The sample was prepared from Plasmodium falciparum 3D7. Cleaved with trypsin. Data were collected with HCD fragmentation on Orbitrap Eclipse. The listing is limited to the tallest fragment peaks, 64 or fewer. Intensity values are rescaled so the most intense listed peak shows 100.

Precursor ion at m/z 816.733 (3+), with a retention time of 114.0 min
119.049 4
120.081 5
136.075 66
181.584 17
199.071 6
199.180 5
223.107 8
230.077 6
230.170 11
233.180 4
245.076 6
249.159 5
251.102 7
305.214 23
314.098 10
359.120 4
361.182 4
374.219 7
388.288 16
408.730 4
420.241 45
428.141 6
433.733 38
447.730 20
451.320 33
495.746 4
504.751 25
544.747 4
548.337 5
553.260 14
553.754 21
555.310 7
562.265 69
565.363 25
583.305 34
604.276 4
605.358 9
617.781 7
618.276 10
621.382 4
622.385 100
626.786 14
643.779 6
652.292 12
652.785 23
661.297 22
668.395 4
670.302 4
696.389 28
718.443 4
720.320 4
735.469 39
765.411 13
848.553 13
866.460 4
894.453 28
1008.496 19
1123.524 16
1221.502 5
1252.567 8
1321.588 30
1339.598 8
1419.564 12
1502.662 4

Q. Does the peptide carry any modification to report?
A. Reportable modification: yes; a TMTpro tag on the N-terminus, phosphorylation on S4 and a TMTpro tag on K15.

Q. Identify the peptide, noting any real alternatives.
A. (tmtpro)-DYLS(ph)ENDESYLLGNK(tmtpro)
ID confidence: confident
Other candidates: n/a

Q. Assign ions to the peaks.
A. 136.075 Imm-Y; 223.107 internal SY-CO; 230.077 internal ND; 245.076 internal DE; 251.102 internal SY; 305.214 intact tag; 359.120 internal END; 420.241 b(1); 451.320 y(1); 548.337 y(2)-NH3; 555.310 a(2); 565.363 y(2); 583.305 b(2); 605.358 y(3)-NH3; 622.385 y(3); 668.395 a(3); 696.389 b(3); 718.443 y(4)-NH3; 735.469 y(4); 765.411 b(4)-H3PO4; 848.553 y(5); 894.453 b(5)-H3PO4; 1008.496 b(6)-H3PO4; 1123.524 b(7)-H3PO4; 1221.502 b(7); 1252.567 b(8)-H3PO4; 1339.598 b(9)-H3PO4; 1419.564 b(9)-H2O; 1502.662 b(10)-H3PO4